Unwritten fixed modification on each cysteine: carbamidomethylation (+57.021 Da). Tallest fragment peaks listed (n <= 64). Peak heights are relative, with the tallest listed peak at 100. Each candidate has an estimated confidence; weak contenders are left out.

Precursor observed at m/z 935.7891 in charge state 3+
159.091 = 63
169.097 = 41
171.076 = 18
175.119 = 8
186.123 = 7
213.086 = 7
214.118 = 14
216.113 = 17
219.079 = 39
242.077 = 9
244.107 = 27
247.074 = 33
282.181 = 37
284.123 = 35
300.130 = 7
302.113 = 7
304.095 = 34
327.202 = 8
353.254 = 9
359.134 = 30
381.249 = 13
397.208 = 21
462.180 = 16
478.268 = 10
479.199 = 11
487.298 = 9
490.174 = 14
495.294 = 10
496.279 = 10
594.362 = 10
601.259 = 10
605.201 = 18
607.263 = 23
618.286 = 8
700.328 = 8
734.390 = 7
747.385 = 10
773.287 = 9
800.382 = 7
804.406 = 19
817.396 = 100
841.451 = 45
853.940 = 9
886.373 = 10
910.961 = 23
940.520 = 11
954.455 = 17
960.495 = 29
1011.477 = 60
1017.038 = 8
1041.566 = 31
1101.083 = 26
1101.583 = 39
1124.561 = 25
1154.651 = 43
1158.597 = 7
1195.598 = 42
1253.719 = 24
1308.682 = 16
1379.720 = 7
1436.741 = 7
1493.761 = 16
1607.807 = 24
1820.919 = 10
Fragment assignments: 175.119 [y(1)], 479.199 [y(4)], 607.263 [y(6)], 817.396 [y(8)], 954.455 [y(9)], 1011.477 [y(10)], 1124.561 [y(11)], 1195.598 [y(12)], 1308.682 [y(13)], 1379.720 [y(14)], 1436.741 [y(15)], 1493.761 [y(16)], 747.385 [y(16)^2+], 1607.807 [y(17)], 804.406 [y(17)^2+], 853.940 [y(18)^2+], 1820.919 [y(19)], 910.961 [y(19)^2+], 960.495 [y(20)^2+], 1017.038 [y(21)^2+], 1101.083 [y(23)^2+], 1158.597 [y(24)^2+], 247.074 [b(2)], 304.095 [b(3)], 490.174 [b(4)], 605.201 [b(5)], 773.287 [b(7)], 886.373 [b(8)], 462.180 [y(4)-17], 219.079 [a(2)], 169.097 [int(PA)], 186.123 [int(VN-28)], 213.086 [int(DP)], 214.118 [int(VN)], 216.113 [int(GW-28)], 244.107 [int(GW)], 282.181 [int(PAI)], 284.123 [int(DPA)], 300.130 [int(NGGA)], 302.113 [int(WD)], 327.202 [int(IVN)], 359.134 [int(GWD)], 381.249 [int(PAIV)], 397.208 [int(DPAI)], 495.294 [int(PAIVN)], 594.362 [int(PAIVNV)], 159.091 [W immonium], 1101.583 [y(23)^2+ 13C]
Best match: DMGWDPAIVNVNGGAIAIGHPIGASGCR 99%
PTMs: only the fixed ones | Elemental formula: C120H189N37O37S2 | Intensity explained: 81% | Order taken from the database: D1-M2, P6-A7, P21-I22, G23-A24, S25-C27

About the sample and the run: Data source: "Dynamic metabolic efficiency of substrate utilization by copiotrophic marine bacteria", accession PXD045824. The study's record names Alteromonas macleodii and Ruegeria pomeroyi DSS-3. Sample conditions: strain: DSS-3; material: cells; medium: acetate. Enzyme used for proteolysis: trypsin. Acquired on Orbitrap Fusion.